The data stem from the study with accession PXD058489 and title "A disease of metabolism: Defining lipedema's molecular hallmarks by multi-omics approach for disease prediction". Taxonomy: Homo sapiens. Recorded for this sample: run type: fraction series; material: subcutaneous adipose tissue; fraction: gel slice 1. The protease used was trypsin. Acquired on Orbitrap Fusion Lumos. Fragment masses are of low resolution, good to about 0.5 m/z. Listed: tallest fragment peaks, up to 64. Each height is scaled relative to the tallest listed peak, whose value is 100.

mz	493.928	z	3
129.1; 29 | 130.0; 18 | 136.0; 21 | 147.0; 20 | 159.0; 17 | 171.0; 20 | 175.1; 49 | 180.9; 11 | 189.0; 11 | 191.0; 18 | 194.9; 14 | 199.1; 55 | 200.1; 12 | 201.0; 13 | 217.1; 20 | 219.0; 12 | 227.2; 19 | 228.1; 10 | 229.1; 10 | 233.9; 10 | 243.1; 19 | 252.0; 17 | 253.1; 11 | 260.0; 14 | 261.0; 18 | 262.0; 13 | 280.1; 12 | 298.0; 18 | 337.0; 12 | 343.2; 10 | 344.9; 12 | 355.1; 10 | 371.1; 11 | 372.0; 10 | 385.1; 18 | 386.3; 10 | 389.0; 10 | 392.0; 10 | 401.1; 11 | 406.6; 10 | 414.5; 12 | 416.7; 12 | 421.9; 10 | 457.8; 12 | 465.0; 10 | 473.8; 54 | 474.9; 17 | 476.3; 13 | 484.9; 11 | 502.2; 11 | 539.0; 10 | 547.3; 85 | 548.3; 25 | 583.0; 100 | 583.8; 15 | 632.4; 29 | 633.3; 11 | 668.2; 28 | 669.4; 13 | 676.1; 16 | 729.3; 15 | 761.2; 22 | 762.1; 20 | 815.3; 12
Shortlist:
1. ESVAFNFGSRPLR, probability 99%
Modifications: none; Chemical formula: C66H102N20O19; Calculated mass: 1478.7630 Da; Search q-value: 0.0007; Observed mass: 1478.762 Da
Peak identities: 175.1 y1, 385.1 y3, 343.2 y6++, 416.7 y7++, 473.8 y8++, 547.3 y9++, 583.0 y10++, 632.4 y11++, 676.1 y12++, 217.1 b2, 199.1 b2-H2O, 189.0 a2